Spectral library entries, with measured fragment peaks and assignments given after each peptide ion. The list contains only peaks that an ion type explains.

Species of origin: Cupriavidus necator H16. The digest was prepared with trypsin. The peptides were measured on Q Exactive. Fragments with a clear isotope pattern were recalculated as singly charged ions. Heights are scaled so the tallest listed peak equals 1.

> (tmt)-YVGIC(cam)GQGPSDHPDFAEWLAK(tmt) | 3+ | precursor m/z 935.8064
110.072 [0.901] imm(H),
120.082 [0.145] imm(F),
213.088 [0.184] internal PD,
230.171 [1.000] whole tag,
360.157 [0.130] internal PDF,
365.241 [0.162] a1,
376.277 [0.709] y1,
393.235 [0.418] b1,
447.315 [0.624] y2,
492.304 [0.293] b2,
549.325 [0.381] b3,
560.399 [0.419] y3,
662.409 [0.399] b4,
746.478 [0.459] y4,
822.441 [0.249] b5,
875.520 [0.262] y5,
879.459 [0.159] b6,
946.557 [0.198] y6,
1007.521 [0.362] b7,
1064.542 [0.311] b8,
1093.626 [0.196] y7,
1305.706 [0.725] y9,
1363.652 [0.461] b11,
1472.718 [0.305] a12,
1500.713 [0.331] b12,
1712.793 [0.295] b14,
1831.867 [0.124] a15,
1859.861 [0.122] b15,
2805.403 [0.471] precursor
Match confidence: confident, 99%

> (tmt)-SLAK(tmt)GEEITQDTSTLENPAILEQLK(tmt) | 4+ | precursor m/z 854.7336
101.072 [0.106] imm(Q),
141.103 [0.136] internal PA-CO,
169.098 [0.323] internal PA,
212.105 [0.126] internal NP,
215.141 [0.101] internal IT,
230.172 [0.539] whole tag,
243.136 [0.108] internal EI,
282.183 [0.128] internal PAI,
376.278 [1.000] y1,
489.363 [0.422] y2,
522.829 [0.101] b6(2+),
617.422 [0.437] y3,
746.465 [0.503] y4,
859.549 [0.536] y5,
972.631 [0.245] y6,
1140.724 [0.147] y8,
1173.694 [0.480] b7,
1286.778 [0.623] b8,
1387.826 [0.379] b9,
1515.883 [0.269] b10,
1630.912 [0.913] b11,
1731.963 [0.657] b12,
1800.982 [0.299] b13-H2O,
1818.995 [0.373] b13,
1884.017 [0.406] y15-NH3,
1902.030 [0.842] b14-H2O,
1920.043 [0.466] b14,
2015.104 [0.162] b15-H2O,
2033.122 [0.177] b15,
2162.167 [0.651] b16,
2259.182 [0.147] b17-NH3,
2276.209 [0.627] b17,
2427.274 [0.120] b19-NH3
Match confidence: confident, 99%